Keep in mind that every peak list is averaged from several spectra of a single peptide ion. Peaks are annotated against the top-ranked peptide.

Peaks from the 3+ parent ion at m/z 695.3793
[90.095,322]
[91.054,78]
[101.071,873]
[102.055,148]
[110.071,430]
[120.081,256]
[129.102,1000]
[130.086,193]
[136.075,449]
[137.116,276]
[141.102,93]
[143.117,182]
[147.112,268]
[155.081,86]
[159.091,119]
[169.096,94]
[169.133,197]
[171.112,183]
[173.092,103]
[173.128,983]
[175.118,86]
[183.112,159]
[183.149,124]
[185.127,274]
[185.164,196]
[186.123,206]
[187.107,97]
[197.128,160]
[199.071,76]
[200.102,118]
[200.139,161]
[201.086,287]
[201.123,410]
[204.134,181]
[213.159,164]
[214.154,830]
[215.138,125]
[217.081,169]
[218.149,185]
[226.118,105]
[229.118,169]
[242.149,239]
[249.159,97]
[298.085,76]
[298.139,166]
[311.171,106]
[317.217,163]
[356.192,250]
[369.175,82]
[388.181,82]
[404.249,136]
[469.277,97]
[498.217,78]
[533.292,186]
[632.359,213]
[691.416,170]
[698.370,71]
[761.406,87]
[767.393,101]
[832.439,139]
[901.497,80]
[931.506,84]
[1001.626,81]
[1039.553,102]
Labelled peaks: imm. Q at 101.071, imm. E at 102.055, y(1)-H2O at 129.102, y(1)-NH3 at 130.086, y(1) at 147.112, b(2) at 185.127, y(2)-H2O at 200.139, y(2)-NH3 at 201.123, y(2) at 218.149, y(3) at 317.217, y(5) at 533.292, y(6) at 632.359, y(7) at 761.406, y(8) at 832.439, y(9) at 931.506
Proposed sequence: ALNLQDK(cm)QAIVAEVSEVAK - 99%
Molecular formula: C90H154N24O32
Calculated mass: 2083.1161 Da
From protein: Large ribosomal subunit protein uL10 (rplJ, P0A7J3)

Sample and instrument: The sample originates from Escherichia coli. Fragmentation = HCD.